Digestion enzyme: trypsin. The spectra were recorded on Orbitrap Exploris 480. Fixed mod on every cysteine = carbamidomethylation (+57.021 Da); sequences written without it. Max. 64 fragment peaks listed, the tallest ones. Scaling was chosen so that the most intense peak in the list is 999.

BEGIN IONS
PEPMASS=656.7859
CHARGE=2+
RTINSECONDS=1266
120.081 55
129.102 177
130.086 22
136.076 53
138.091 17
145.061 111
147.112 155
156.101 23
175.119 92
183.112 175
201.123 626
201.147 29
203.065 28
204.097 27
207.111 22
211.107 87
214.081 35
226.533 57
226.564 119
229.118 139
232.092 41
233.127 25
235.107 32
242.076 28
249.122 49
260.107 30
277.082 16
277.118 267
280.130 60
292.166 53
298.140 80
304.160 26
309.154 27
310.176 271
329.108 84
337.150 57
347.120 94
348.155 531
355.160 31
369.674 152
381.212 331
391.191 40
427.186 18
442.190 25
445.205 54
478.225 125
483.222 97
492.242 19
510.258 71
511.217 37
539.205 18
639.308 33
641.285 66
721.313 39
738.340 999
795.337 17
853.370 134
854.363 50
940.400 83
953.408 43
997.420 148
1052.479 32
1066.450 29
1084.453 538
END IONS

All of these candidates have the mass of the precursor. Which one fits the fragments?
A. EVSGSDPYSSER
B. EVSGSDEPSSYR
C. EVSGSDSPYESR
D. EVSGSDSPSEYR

Answer: A
Count of matched b and y ions: 13 for A, 9 for B, 10 for C and 9 for D.

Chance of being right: 99%
Annotated peaks: y1 at 175.119, y2 at 304.160, y3 at 391.191, y4 at 478.225, y5 at 641.285, y6 at 738.340, y6++ at 369.674, y7 at 853.370, y7++ at 427.186, y8 at 940.400, y9 at 997.420, y10 at 1084.453, b2 at 229.118, y6-NH3 at 721.313, y10-H2O at 1066.450, b2-H2O at 211.107, b3-H2O at 298.140, b4-H2O at 355.160, b5-H2O at 442.190, a2 at 201.123, int. SG at 145.061, int. SD at 203.065, int. SGS-H2O at 214.081, int. SGS at 232.092, int. SGSD at 347.120, int. PYS at 348.155, Imm-Y at 136.076